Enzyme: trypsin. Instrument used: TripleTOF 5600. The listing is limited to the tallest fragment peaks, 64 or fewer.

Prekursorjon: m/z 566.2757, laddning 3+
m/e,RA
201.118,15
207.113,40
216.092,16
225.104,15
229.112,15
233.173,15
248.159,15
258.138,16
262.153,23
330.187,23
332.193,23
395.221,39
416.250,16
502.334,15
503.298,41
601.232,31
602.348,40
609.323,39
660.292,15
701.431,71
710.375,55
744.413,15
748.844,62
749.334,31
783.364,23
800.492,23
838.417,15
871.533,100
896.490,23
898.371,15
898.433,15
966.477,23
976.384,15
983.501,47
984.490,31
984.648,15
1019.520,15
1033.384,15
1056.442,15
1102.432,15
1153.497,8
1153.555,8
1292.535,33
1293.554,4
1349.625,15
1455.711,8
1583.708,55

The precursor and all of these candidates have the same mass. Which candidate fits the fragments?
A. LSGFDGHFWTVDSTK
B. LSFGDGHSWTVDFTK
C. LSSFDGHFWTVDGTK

Answer: B, LSFGDGHSWTVDFTK. Number of matched b and y ions: 4 for A, 8 for B and 3 for C.

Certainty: highly likely
Ion assignments: 248.16 (y2) | 330.19 (b3-H2O) | 395.22 (y3) | 609.32 (y5) | 710.38 (y6) | 748.84 (y13++) | 783.36 (y14-H2O++) | 983.50 (y8) | 1349.63 (y12) | 1583.71 (y14)